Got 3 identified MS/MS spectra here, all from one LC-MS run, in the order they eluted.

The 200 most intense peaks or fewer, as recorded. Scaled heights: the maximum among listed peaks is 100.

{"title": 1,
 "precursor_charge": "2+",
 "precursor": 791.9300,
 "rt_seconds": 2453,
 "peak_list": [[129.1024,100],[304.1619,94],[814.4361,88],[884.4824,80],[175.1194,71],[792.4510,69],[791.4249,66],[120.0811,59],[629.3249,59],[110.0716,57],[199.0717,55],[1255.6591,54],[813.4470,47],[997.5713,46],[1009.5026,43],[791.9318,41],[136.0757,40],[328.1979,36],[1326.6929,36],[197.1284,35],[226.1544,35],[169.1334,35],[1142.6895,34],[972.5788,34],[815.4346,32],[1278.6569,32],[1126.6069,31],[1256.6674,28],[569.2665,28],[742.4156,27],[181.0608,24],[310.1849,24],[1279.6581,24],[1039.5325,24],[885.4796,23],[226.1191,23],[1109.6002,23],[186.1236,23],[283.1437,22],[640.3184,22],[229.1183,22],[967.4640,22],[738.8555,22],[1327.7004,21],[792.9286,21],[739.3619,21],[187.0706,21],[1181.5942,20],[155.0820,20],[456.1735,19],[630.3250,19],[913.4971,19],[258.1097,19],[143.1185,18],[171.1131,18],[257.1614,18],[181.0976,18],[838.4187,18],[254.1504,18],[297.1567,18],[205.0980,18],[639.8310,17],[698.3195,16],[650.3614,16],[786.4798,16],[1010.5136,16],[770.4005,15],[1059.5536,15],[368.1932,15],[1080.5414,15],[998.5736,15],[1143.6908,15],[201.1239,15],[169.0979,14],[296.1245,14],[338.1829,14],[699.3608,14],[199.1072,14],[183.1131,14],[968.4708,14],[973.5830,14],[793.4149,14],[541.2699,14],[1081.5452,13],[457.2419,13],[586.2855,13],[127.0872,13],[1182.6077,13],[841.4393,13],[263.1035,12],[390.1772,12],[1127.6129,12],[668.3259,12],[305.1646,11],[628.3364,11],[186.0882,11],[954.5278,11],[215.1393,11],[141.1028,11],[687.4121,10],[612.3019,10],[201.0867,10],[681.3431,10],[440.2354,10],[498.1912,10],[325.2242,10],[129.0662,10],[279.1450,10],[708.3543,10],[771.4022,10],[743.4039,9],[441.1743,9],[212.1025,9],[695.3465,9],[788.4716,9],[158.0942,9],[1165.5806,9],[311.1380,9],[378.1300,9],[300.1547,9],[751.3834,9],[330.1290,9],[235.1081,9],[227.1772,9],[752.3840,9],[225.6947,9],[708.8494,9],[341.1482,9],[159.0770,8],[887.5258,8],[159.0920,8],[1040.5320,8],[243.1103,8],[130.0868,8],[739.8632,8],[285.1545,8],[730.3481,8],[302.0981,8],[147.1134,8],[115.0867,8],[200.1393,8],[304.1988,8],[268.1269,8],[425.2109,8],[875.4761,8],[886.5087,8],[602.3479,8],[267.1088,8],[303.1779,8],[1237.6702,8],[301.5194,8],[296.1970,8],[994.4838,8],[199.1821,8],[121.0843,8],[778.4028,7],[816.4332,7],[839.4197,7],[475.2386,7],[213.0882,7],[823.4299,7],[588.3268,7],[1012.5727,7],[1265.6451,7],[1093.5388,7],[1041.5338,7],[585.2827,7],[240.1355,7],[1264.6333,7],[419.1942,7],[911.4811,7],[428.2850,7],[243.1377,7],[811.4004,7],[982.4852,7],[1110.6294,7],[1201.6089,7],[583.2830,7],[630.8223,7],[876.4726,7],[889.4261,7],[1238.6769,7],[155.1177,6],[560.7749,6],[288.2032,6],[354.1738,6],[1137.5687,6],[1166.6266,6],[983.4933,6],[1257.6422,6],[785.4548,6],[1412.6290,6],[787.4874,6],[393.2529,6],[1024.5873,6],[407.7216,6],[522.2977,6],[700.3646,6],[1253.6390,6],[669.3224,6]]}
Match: AGKAEELAALPLDER [99%]
Elemental formula: C68H115N19O24; Share of listed intensity explained: 29%; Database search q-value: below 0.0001
Annotation: y1 +R = 175.12 | y2 +E = 304.16 | y3 +D = 419.19 | y5 +PL = 629.32 | y6 +L = 742.42 | y7 +A = 813.45 | y8 +A = 884.48 | y9 +L = 997.57 | y10 +E = 1126.61 | y11 +E = 1255.66 | y11 2+ = 628.34 | y12 +A = 1326.69 | b2 +AG = 129.07 | b3 +K = 257.16 | b4 +A = 328.20 | b5 +E = 457.24 | b6 +E = 586.29 | b7 +L = 699.36 | b8 +A = 770.40 | b9 +A = 841.44 | b10 +L = 954.53 | y1-NH3 = 158.09 | y5-NH3 = 612.30 | y10-NH3 = 1109.60 | b3-NH3 = 240.14 | b4-H2O = 310.18 | b6-NH3 = 569.27 | b9-H2O = 823.43 | precursor 2+ = 791.93 | internal AEE = 330.13 | y2 M+1 = 305.16 | y5 M+1 = 630.33 | b7 M+1 = 700.36 | b8 M+1 = 771.40 | y8 M+1 = 885.48 | y9 M+1 = 998.57 | y10 M+1 = 1127.61 | y11 M+1 = 1256.67 | y12 M+1 = 1327.70
Probably mixed in: IDFDADADVC[Carbamidomethyl]DQPTLEEHQR, charge 3, m/z 792.01; its peaks: b2 = 229.12 | y2 = 303.18 | y3 = 440.24 | y5 = 698.32 | y8 = 1009.50 | y9 = 1137.57 | y11 = 1412.63

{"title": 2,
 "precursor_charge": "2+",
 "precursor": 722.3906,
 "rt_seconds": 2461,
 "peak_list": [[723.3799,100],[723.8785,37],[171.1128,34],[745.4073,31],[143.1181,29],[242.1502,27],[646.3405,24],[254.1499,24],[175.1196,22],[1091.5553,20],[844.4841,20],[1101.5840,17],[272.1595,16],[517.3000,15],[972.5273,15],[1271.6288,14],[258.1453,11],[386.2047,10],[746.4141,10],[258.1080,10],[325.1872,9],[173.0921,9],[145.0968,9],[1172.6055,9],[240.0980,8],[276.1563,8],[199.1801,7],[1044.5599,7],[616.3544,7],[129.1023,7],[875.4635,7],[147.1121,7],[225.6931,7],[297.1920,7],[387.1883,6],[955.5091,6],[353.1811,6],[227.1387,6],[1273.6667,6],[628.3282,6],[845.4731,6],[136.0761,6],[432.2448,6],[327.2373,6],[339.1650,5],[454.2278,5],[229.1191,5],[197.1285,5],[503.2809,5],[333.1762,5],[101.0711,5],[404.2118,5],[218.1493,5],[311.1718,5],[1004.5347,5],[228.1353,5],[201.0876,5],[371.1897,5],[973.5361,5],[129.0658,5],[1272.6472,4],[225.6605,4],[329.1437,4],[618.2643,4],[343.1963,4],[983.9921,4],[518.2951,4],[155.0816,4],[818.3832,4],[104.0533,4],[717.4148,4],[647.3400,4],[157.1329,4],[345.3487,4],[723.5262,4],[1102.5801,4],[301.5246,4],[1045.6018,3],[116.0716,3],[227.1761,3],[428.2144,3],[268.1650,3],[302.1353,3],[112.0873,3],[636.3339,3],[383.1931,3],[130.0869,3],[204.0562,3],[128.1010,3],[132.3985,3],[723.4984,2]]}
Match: GLTAEQVVELQEK [99%]
Elemental formula: C62H106N16O23; Share of listed intensity explained: 54%; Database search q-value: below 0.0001
Annotation: y1 +K = 147.11 | y2 +E = 276.16 | y3 +Q = 404.21 | y4 +L = 517.30 | y5 +E = 646.34 | y6 +V = 745.41 | y7 +V = 844.48 | y8 +Q = 972.53 | y9 +E = 1101.58 | y10 +A = 1172.61 | y11 +T = 1273.67 | b2 +GL = 171.11 | b3 +T = 272.16 | b4 +A = 343.20 | y1-H2O = 129.10 | y1-NH3 = 130.09 | y2-H2O = 258.15 | y3-H2O = 386.20 | y3-NH3 = 387.19 | y5-H2O = 628.33 | y8-NH3 = 955.51 | b3-H2O = 254.15 | b4-H2O = 325.19 | b5-H2O = 454.23 | a2 = 143.12 | internal TA-CO = 145.10 | internal TA-H2O = 155.08 | internal TA = 173.09 | internal AE = 201.09 | internal QV = 228.14 | internal VE = 229.12 | internal EQ-H2O = 240.10 | internal LQ = 242.15 | internal EQ = 258.11 | internal TAE = 302.14 | internal AEQ = 329.14 | internal ELQ-H2O = 353.18 | internal ELQ = 371.19 | internal AEQV = 428.21 | imm. Q = 101.07 | y5 M+1 = 647.34 | y6 M+1 = 746.41 | y8 M+1 = 973.54 | y9 M+1 = 1102.58

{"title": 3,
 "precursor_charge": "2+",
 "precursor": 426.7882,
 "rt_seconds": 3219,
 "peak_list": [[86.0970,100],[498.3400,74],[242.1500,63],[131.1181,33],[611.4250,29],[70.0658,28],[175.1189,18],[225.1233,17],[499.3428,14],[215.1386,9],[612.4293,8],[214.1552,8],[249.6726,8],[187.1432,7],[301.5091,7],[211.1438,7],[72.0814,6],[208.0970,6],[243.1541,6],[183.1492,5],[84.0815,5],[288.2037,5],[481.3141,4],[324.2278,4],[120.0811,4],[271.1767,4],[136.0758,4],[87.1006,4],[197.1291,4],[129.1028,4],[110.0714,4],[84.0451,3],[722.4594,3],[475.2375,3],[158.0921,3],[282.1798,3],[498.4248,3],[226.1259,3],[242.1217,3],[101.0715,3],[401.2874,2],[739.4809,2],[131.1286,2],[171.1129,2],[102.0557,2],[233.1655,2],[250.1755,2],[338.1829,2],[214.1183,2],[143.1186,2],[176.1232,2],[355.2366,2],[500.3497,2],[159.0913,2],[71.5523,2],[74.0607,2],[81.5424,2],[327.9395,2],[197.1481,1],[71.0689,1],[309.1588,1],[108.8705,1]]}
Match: LQIPLLR [99%]
Elemental formula: C40H73N11O9; Share of listed intensity explained: 77%; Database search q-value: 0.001
Annotation: y1 +R = 175.12 | y2 +L = 288.20 | y3 +L = 401.29 | y4 +P = 498.34 | y4 2+ = 249.67 | y5 +I = 611.43 | y6 +Q = 739.48 | b2 +LQ = 242.15 | b3 +I = 355.24 | y1-NH3 = 158.09 | y2-NH3 = 271.18 | y4-NH3 = 481.31 | y6-NH3 = 722.46 | b2-NH3 = 225.12 | a2 = 214.16 | internal IP-CO = 183.15 | internal IP = 211.14 | internal IPL = 324.23 | imm. P = 70.07 | imm. Q-NH3 = 84.05 | imm. L/I = 86.10 | imm. Q = 101.07 | imm. P M+1 = 71.07 | imm. L/I M+1 = 87.10 | y1 M+1 = 176.12 | b2-NH3 M+1 = 226.13 | b2 M+1 = 243.15 | y4 2+ M+1 = 250.18 | y4 M+1 = 499.34 | y4 M+2 = 500.35 | y5 M+1 = 612.43

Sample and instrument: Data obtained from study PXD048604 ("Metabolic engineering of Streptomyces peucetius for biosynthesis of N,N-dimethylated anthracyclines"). Organism: Streptomyces peucetius subsp. caesius. The industrial Streptomyces peucetius strain G001 was engineered with aclarubicin and rhodomycin pathway genes and a dnrS deletion to produce N,N-dimethylated anthracyclines. Label-free quantitative proteomics of the engineered strain MAG304, grown in E1 medium and harvested after 2, 3 or 4 days, was used to check whether the P450 DoxA is abundant enough. Enzyme: trypsin. Setup: Q Exactive HF, HCD.